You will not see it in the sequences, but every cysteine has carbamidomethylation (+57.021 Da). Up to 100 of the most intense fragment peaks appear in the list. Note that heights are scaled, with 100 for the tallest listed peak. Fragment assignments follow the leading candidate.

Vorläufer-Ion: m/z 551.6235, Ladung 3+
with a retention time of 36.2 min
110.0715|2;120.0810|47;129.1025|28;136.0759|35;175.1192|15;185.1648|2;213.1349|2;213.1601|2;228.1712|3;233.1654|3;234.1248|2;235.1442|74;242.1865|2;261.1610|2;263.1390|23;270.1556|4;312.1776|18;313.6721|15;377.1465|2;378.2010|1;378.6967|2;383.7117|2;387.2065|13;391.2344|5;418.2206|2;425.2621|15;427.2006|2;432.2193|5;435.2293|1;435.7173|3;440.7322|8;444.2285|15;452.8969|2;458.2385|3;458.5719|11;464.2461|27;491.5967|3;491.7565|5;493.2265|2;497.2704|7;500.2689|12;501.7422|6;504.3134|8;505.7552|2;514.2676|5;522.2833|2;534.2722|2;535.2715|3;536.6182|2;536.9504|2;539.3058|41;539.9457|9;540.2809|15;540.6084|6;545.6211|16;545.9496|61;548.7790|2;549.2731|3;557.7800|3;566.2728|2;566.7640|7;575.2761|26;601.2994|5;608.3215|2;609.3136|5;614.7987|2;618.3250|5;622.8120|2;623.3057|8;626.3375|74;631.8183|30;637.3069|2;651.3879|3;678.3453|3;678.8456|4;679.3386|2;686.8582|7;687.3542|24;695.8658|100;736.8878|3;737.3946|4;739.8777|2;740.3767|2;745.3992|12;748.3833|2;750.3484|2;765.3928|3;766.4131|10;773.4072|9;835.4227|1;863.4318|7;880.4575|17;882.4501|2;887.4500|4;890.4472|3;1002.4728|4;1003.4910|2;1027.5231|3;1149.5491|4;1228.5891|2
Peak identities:
175.1192: y1
312.1776: y2
425.2621: y3
213.1349: y3++
539.3058: y4
270.1556: y4++
626.3375: y5
313.6721: y5++
773.4072: y6
387.2065: y6++
887.4500: y7
444.2285: y7++
1002.4728: y8
501.7422: y8++
1149.5491: y9
575.2761: y9++
631.8183: y10++
695.8658: y11++
464.2461: y11+++
745.3992: y12++
497.2704: y12+++
263.1390: b2
391.2344: b3
504.3134: b4
651.3879: b5
766.4131: b6
383.7117: b6++
880.4575: b7
440.7322: b7++
1027.5231: b8
514.2676: b8++
557.7800: b9++
614.7987: b10++
739.8777: b12++
522.2833: y4-NH3
608.3215: y5-H2O
609.3136: y5-NH3
378.2010: y6-H2O++
378.6967: y6-NH3++
435.7173: y7-NH3++
493.2265: y8-NH3++
566.2728: y9-H2O++
566.7640: y9-NH3++
622.8120: y10-H2O++
623.3057: y10-NH3++
686.8582: y11-H2O++
687.3542: y11-NH3++
736.8878: y12-NH3++
863.4318: b7-NH3
432.2193: b7-NH3++
505.7552: b8-NH3++
548.7790: b9-H2O++
549.2731: b9-NH3++
235.1442: a2
545.6211: precursor-H2O+++
545.9496: precursor-NH3+++
228.1712: int(VK)
233.1654: int(IF-CO)
242.1865: int(KI)
261.1610: int(IF)
377.1465: int(FDN)
110.0715: immonium H
120.0810: immonium F
136.0759: immonium Y
737.3946: y12-NH3++ M+1
740.3767: b12++ M+1
Possible peptides:
1. YVKIFDNFSNLHR (confidence 99%)
Monoisotopic mass: 1651.8471 Da
Explained intensity: 85%
Cleavages seen: 12 of 12
Observed mass: 1651.849 Da
Order not shown by the fragments: none

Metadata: Conditions of this sample: run type: standard. Dissociation method: HCD. Source: synthetic peptides.